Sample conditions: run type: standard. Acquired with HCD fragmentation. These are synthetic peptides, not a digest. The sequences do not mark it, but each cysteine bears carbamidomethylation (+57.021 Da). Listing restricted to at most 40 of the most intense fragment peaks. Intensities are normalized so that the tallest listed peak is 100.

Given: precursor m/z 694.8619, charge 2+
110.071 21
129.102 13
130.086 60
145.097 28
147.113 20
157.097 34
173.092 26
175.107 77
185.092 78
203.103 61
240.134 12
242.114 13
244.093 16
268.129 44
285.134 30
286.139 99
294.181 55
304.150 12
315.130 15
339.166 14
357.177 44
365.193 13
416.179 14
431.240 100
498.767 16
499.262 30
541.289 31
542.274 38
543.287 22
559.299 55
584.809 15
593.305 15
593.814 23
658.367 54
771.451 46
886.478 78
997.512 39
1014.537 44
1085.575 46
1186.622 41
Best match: TTTAQDLVQHFK, probability 0.99
Chemical formula: C61H97N17O20
Explained intensity: 91%
Backbone bonds with an ion: 10 of 11
Order not shown by the fragments: none
Matched peaks: 147.113 (y1+) | 294.181 (y2+) | 431.240 (y3+) | 559.299 (y4+) | 658.367 (y5+) | 771.451 (y6+) | 886.478 (y7+) | 1014.537 (y8+) | 1085.575 (y9+) | 543.287 (y9++) | 1186.622 (y10+) | 593.814 (y10++) | 203.103 (b2+) | 304.150 (b3+) | 129.102 (y1-H2O+) | 130.086 (y1-NH3+) | 541.289 (y4-H2O+) | 542.274 (y4-NH3+) | 997.512 (y8-NH3+) | 498.767 (y8-H2O++) | 499.262 (y8-NH3++) | 584.809 (y10-H2O++) | 185.092 (b2-H2O+) | 286.139 (b3-H2O+) | 357.177 (b4-H2O+) | 175.107 (a2+) | 145.097 (int TA-CO) | 173.092 (int TA) | 244.093 (int QD) | 285.134 (int HF) | 315.130 (int AQD) | 365.193 (int VQH) | 416.179 (int TAQD) | 110.071 (immonium H)